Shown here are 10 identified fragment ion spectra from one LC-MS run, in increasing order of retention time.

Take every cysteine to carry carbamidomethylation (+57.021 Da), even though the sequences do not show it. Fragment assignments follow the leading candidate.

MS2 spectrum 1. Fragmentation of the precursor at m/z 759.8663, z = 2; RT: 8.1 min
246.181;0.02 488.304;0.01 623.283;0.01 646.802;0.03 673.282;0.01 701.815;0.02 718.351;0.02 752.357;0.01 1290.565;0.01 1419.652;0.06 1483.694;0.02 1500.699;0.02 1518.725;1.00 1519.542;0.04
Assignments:
246.18 y2
488.30 y4
673.28 b6
701.82 y12-NH3 2+
718.35 y6
1419.65 y12
1518.73 parent
Proposed peptide: VQSDENKDDELVK
Posterior probability: 90%
Formula: C62H103N17O27
Mass error: -1.9 ppm
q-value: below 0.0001

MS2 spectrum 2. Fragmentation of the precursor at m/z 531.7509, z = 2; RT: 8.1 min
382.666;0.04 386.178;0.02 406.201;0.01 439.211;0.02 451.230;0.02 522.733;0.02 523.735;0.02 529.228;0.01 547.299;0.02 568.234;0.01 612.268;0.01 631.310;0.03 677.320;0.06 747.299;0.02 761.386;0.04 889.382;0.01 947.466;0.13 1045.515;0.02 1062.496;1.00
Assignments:
386.18 b3
451.23 y3
612.27 b5
677.32 y5
947.47 y7
1062.50 parent
Proposed peptide: DNRPEFER
Posterior probability: 90%
Formula: C44H67N15O16
Mass error: -1.7 ppm
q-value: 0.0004

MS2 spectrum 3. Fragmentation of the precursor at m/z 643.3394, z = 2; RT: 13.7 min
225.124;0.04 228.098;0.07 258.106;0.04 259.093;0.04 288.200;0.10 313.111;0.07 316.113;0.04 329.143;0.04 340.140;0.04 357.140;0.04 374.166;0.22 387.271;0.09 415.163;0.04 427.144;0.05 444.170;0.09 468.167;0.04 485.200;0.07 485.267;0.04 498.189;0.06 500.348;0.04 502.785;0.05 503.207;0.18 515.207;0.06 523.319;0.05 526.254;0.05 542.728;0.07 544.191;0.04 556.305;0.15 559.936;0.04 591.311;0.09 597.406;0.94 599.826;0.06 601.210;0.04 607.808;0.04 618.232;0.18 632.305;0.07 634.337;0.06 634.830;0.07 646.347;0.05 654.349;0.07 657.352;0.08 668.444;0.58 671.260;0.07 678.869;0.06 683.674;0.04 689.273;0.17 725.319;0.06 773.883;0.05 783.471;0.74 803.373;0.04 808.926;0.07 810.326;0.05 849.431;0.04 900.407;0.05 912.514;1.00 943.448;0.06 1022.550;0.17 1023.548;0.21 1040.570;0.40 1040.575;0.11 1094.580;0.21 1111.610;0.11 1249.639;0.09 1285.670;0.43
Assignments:
228.10 b3-H2O
258.11 int(QE)
288.20 y2
316.11 int(EDA)
329.14 int(AQE)
357.14 b4-NH3
374.17 b4
387.27 y3
444.17 int(AQED)
485.20 b5-H2O
500.35 y4
503.21 b5
556.31 y10 2+
591.31 y11-NH3 2+
597.41 y5
599.83 y11 2+
601.21 b6-NH3
618.23 b6
634.34 parent-H2O 2+
634.83 parent-NH3 2+
668.44 y6
671.26 b7-H2O
689.27 b7
783.47 y7
912.51 y8
1022.55 y9-H2O
1023.55 y9-NH3
1040.58 y9
1094.58 y10-NH3
1111.61 y10
1285.67 parent
Proposed peptide: SSAQEDAPIVIR
Posterior probability: 99%
Formula: C54H92N16O20
Mass error: -2.4 ppm
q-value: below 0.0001

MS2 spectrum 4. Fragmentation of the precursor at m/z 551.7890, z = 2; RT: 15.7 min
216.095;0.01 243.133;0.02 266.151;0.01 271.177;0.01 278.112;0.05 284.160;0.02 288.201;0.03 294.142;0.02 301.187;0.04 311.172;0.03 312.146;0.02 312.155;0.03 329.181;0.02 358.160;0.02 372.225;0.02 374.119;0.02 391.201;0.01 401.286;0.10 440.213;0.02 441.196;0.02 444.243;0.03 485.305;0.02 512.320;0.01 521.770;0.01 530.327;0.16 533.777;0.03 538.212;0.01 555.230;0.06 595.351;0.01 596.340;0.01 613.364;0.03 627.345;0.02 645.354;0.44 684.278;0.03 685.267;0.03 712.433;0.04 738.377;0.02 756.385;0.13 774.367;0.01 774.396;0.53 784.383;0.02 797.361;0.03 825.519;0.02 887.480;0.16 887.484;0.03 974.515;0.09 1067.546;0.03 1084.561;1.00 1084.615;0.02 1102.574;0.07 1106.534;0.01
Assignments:
216.10 b2
243.13 int(IE)
271.18 y2-NH3
288.20 y2
301.19 a3
311.17 b3-H2O
312.16 b3-NH3
329.18 b3
358.16 int(IED)
374.12 int(EDE)
401.29 y3
440.21 b4-H2O
441.20 b4-NH3
444.24 y7 2+
512.32 y4-H2O
530.33 y4
627.35 y5-H2O
645.35 y5
684.28 b6-H2O
685.27 b6-NH3
756.39 y6-H2O
774.40 y6
797.36 b7-H2O
887.48 y7
974.52 y8
1102.57 parent
Proposed peptide: QSIEDELIR
Posterior probability: 99%
Formula: C46H79N13O18
Mass error: -2.9 ppm
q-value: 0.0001

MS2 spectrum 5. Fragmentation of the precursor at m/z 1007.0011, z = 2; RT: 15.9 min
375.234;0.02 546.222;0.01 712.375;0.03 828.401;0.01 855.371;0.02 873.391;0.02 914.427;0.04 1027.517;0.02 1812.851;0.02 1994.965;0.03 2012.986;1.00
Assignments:
375.23 y3
712.38 y6
855.37 b8-H2O
873.39 b8
914.43 y8
1027.52 y9
1812.85 y16
2012.99 parent
Proposed peptide: SLSAEEQQLLSDHAELSR
Posterior probability: 90%
Formula: C83H137N25O33
Mass error: +3.3 ppm
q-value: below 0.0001

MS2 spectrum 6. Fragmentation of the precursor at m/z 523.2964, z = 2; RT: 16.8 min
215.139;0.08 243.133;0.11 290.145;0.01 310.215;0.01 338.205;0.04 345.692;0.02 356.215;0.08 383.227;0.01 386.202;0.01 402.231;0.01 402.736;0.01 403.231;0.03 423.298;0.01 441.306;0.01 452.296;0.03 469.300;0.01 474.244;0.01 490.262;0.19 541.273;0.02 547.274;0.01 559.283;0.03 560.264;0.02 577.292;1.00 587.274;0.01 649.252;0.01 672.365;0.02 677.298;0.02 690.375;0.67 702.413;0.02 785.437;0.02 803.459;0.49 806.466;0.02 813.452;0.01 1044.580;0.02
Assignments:
215.14 a2
243.13 b2
290.15 y2
338.21 b3-H2O
345.69 y6 2+
356.22 b3
386.20 y3-NH3
402.23 y7 2+
403.23 y3
441.31 a4
469.30 b4
490.26 y4
559.28 y5-H2O
560.26 y5-NH3
577.29 y5
672.37 y6-H2O
690.38 y6
803.46 y7
Proposed peptide: EILLSSIDR
Posterior probability: 99%
Formula: C45H80N12O16
Mass error: -3.1 ppm
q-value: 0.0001

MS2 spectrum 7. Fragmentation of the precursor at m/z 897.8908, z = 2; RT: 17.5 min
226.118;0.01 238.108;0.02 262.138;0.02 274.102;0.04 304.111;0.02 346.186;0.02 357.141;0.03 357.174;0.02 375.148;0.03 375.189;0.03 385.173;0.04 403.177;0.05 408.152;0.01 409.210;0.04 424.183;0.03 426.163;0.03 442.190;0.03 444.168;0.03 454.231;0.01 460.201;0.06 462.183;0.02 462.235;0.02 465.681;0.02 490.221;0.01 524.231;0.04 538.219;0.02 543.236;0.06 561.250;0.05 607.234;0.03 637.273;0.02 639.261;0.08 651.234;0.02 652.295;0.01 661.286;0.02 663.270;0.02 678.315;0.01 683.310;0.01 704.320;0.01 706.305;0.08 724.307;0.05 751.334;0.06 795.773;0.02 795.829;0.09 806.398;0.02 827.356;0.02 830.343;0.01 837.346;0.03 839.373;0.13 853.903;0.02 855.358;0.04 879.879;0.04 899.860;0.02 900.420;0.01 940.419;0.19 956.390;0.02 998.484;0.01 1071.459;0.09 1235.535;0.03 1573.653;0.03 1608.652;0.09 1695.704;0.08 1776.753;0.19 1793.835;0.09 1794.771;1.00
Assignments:
262.14 y2
274.10 int(SEG)
304.11 int(SSE)
375.15 int(SEGT)
385.17 b4-H2O
403.18 b4
409.21 y3
442.19 b5-H2O
460.20 b5
524.23 y4
543.24 b6-H2O
561.25 b6
639.26 y5
706.31 b7-H2O
724.31 b7
795.83 y14-H2O 2+
827.36 a8
837.35 b8-H2O
839.37 y7
855.36 b8
940.42 y8
956.39 b9
1071.46 y9
1608.65 y14
1695.70 y15
1794.77 parent
Proposed peptide: VSSEGTYMTSLDDFDK
Posterior probability: 99%
Formula: C76H115N17O31S
Mass error: +0.3 ppm
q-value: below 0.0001

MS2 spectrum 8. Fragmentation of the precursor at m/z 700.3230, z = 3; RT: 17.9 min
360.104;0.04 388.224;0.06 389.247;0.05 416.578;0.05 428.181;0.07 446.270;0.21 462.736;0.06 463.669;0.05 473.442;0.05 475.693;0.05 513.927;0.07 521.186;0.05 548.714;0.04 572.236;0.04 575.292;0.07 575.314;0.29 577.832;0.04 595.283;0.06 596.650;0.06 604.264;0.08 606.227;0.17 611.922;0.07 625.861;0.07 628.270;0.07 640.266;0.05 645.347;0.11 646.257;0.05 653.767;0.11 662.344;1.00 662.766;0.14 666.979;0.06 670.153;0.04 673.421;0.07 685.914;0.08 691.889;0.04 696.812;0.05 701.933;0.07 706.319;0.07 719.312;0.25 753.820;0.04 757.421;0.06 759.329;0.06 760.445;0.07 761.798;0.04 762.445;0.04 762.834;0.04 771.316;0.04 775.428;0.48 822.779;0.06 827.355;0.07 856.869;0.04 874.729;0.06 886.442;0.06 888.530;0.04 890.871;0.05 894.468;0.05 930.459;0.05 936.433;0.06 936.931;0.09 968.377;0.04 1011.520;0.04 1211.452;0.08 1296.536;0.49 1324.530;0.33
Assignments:
360.10 int(DED)
388.22 y7 2+
389.25 y3
446.27 y4
548.71 b9 2+
575.31 y5
606.23 b10 2+
653.77 b11-H2O 2+
662.34 y6
662.77 b11 2+
719.31 b12 2+
753.82 b13-H2O 2+
757.42 y7-H2O
762.83 b13 2+
775.43 y7
827.36 b14 2+
888.53 y8
1211.45 b10
1296.54 a11
1324.53 b11
Proposed peptide: YSTDHFTDEDILSEGLTR
Posterior probability: 90%
Formula: C90H135N23O35
Mass error: -0.9 ppm
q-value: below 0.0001

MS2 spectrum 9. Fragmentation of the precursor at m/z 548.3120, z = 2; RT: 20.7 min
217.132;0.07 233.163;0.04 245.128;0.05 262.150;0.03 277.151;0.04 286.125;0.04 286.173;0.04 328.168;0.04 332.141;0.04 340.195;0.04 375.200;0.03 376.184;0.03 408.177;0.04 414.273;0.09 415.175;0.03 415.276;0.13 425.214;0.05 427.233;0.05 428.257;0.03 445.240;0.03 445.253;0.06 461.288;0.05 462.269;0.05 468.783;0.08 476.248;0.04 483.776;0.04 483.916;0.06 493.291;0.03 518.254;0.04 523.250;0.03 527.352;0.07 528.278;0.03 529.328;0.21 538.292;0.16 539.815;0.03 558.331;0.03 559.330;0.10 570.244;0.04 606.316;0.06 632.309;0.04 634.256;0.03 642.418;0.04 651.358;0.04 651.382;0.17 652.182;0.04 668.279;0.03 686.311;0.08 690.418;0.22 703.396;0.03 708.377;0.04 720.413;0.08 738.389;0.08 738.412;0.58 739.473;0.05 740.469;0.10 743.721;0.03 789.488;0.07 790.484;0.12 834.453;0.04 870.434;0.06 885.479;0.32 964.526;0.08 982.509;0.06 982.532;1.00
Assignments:
217.13 int(PF-CO)
245.13 int(PF)
262.15 y2
277.15 int(LY)
425.21 y3
427.23 b4-H2O
445.24 b4
538.29 y4
558.33 b5
651.38 y5
738.41 y6
885.48 y7
964.53 y8-H2O
982.53 y8
Proposed peptide: IPFSILYSR
Posterior probability: 99%
Formula: C53H82N12O13
Mass error: -2.7 ppm
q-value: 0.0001

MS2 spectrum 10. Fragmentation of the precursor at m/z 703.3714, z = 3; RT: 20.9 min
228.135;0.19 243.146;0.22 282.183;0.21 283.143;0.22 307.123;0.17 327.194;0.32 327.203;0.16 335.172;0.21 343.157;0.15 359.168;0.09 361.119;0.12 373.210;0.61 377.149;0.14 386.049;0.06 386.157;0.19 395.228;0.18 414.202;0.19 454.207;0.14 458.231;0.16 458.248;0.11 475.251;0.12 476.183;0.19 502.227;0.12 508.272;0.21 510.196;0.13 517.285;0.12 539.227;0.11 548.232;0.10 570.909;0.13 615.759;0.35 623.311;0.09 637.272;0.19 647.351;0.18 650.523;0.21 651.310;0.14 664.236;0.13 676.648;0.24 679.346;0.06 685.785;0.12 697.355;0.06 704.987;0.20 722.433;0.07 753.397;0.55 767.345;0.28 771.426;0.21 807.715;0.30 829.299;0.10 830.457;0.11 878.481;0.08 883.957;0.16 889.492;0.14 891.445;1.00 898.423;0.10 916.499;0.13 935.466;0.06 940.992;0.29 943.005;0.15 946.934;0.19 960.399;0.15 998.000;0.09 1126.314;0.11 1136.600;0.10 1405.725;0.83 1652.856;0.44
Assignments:
228.14 b2
327.20 b3
373.21 y3
697.36 parent-H2O 3+
753.40 y14 2+
891.45 y16 2+
935.47 y8-NH3
940.99 y17 2+
998.00 y18 2+
1136.60 y10
1652.86 y15
Proposed peptide: INVEFVNGVIADHIDVPEK
Posterior probability: 90%
Formula: C95H150N24O30
Mass error: -1.2 ppm
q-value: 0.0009

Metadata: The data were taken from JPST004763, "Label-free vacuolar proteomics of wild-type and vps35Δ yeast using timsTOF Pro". Source organism: Saccharomyces cerevisiae. The sample: strain: BY4741; material: isolated vacuoles; genotype: vps35 deletion; time: stationary phase. Protease for the digest: trypsin. What were the spectra measured on? timsTOF Pro.